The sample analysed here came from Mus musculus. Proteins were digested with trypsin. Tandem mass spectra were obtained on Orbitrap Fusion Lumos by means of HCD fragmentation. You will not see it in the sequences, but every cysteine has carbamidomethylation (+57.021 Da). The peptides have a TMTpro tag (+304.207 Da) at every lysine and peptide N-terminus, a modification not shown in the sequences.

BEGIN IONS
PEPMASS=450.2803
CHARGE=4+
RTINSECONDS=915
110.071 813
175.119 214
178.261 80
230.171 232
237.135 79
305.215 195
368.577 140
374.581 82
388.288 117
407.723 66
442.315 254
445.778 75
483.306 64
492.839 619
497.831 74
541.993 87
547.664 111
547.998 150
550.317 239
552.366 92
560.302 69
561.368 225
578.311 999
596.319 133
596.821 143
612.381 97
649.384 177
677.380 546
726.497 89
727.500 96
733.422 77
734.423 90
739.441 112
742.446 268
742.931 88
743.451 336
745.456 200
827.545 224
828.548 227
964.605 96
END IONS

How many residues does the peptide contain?
Residue count: 8.

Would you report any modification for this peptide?
No, nothing to report.

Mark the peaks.
442.315 = y2++ +KK; 492.839 = y3++ +T; 561.368 = y4++ +H; 374.581 = y4+++; 578.311 = b3 +GSE; 677.380 = b4 +V; 407.723 = b5++ +H; 552.366 = y4-H2O++; 560.302 = b3-H2O; 550.317 = a3; 649.384 = a4; 445.778 = precursor-H2O++++; 237.135 = VH internal; 110.071 = imm H; 305.215 = whole tag

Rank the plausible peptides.
GSEVHTKK
Match confidence: good, 95%